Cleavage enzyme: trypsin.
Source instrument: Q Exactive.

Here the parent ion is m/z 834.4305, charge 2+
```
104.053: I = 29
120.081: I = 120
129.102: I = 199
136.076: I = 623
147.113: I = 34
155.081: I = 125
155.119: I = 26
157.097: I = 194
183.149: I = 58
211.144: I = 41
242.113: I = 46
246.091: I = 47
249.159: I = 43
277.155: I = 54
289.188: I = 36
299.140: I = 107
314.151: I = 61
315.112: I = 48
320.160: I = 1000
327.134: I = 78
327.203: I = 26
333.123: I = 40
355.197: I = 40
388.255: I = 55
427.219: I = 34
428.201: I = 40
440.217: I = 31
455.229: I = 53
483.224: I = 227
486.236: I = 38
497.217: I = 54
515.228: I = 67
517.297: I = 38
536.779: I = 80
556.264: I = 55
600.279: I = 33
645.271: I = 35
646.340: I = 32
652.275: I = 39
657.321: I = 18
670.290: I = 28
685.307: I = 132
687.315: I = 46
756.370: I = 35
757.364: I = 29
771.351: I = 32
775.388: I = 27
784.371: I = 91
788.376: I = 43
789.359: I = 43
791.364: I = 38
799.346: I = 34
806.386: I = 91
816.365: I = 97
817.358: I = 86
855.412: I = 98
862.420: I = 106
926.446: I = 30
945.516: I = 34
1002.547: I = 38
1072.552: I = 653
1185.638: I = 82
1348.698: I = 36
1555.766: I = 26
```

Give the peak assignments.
{"y1": 147.11, "y3": 289.19, "y4": 388.26, "y5": 517.30, "y6": 646.34, "y7": 775.39, "y8": 862.42, "y10": 1072.55, "y10++": 536.78, "y11": 1185.64, "y12": 1348.70, "b1": 157.10, "b2": 320.16, "b3": 483.22, "a1": 129.10, "a3": 455.23, "internal-LP-CO": 183.15, "internal-LP": 211.14, "internal-YL-CO": 249.16, "internal-YL": 277.16, "internal-YY-CO": 299.14, "internal-YY": 327.13, "internal-PLSE": 427.22, "internal-YYL": 440.22, "internal-PLSEE": 556.26, "internal-PLSEEE": 685.31, "immonium Y": 136.08}

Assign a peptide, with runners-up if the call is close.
{"[Carbamyl]-IYYLPLSEEEVAAK": 0.90}

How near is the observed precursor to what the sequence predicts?
theoretical_mz=834.4300; error=+0.6 ppm.

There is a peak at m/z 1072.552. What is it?
At m/z 1072.552 the ion is y10, which denotes the last 10 residues (PLSEEEVAAK), charge 1+.

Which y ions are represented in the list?
y1, y3, y4, y5, y6, y7, y8, y10, y11 and y12.

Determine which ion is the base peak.
The peak at m/z 320.160 comes from b2, that is, the first 2 residues (IY), charge 1+.